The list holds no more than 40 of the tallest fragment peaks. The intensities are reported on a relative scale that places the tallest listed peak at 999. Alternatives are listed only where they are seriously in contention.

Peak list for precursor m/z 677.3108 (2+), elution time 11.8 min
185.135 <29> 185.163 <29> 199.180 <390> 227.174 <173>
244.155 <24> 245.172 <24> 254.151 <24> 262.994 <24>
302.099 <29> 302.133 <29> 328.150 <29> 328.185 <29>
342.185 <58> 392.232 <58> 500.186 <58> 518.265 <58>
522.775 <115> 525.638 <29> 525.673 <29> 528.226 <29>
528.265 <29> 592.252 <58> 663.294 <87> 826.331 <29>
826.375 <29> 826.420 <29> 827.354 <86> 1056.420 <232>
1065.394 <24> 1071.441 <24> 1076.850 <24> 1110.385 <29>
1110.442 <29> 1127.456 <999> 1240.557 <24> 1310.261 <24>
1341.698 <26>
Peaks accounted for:
ion	m/z
y5	592.252
y6 +A	663.294
y9 +DDY	1056.420
y10 +A	1127.456
y11 +I	1240.557
b2 +LI	227.174
b5 +ADD	528.265
y10-NH3	1110.442
a2	199.180
internal ADD	302.099
Putative peptide: LIADDYANDESK
How sure: 99%
Alternative assignments: none in contention
Elemental formula: C57H88N14O24
Backbone bonds with an ion: 6 of 11
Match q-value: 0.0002
Precursor neutral mass: 1352.607 Da
Stretches of unproven order: N8-K12

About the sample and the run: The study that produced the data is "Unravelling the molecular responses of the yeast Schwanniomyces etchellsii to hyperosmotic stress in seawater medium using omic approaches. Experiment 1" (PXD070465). Sample conditions: organism: Schwanniomyces etchellsii; strain: CECT 11406; material: yeast cells. The digestion used trypsin. Instrument of acquisition: TripleTOF 6600+.